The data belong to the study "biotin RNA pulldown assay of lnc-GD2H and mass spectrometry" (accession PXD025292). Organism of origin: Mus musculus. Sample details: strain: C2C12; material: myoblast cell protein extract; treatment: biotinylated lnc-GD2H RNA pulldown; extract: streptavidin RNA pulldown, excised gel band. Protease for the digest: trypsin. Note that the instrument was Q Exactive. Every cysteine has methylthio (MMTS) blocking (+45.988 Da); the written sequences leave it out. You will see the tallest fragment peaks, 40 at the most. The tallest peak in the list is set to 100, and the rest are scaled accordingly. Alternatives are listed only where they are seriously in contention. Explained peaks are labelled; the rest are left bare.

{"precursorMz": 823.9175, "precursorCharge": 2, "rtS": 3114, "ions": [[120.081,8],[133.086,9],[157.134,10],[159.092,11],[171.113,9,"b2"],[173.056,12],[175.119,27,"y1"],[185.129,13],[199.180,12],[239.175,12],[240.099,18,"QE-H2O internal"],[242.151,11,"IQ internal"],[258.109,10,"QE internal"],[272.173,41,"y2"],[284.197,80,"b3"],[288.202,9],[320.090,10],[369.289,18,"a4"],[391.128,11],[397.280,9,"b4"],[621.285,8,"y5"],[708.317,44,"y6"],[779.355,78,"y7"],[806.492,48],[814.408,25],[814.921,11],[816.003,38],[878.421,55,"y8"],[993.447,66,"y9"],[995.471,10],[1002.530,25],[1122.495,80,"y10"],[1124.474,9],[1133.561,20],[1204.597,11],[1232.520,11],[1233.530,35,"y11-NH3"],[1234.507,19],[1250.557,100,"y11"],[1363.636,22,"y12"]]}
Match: LGLIQEDVASSCIPR
Estimated confidence: 0.99
Modifications: only the fixed ones; Error: +2.2 ppm; Explained intensity: 68%; Cleavages seen: 11 of 14; From protein: Serine/arginine repetitive matrix protein 2 (Srrm2, Q8BTI8); Residues: 1133-1147